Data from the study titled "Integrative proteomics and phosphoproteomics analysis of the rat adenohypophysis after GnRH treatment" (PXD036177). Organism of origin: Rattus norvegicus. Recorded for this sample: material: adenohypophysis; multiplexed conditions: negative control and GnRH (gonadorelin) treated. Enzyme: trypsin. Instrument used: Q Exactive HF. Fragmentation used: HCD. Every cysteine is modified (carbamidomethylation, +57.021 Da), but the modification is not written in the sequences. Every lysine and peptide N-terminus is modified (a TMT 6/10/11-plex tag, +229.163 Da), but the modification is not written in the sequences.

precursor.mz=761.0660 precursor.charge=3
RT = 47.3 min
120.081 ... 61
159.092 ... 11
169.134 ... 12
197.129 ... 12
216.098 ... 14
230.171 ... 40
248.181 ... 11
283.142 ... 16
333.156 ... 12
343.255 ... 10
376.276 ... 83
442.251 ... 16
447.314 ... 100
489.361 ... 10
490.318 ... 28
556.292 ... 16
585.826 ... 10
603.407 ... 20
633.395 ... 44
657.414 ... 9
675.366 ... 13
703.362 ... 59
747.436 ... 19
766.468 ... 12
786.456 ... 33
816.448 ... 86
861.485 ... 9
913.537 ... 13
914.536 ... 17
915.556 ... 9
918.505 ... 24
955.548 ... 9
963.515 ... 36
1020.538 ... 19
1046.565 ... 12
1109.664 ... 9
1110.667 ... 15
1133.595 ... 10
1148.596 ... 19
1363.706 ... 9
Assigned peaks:
447.314,y2+
816.448,b5+
376.276,y1+
120.081,immonium F
703.362,b4+
633.395,y3+
230.171,tag ion
963.515,b6+
918.505,y6+
747.436,y4+
1020.538,b7+
1148.596,b8+
556.292,b3+
442.251,b2+
216.098,QS internal
675.366,a4+
1046.565,y8+
333.156,FGQ internal
159.092,immonium W
1133.595,y9+
861.485,y5+
Putative IDs:
  PDNFIFGQSGAGNNWAK - 0.99
Mods: only the fixed ones; Chemical formula: C98[13C]8H155N25[15N]2O29; Share of listed intensity explained: 73%; Backbone bonds with an ion: 14 of 16; Protein match: Tubulin beta-3 chain (Tubb3, Q4QRB4); Precursor neutral mass: 2280.176 Da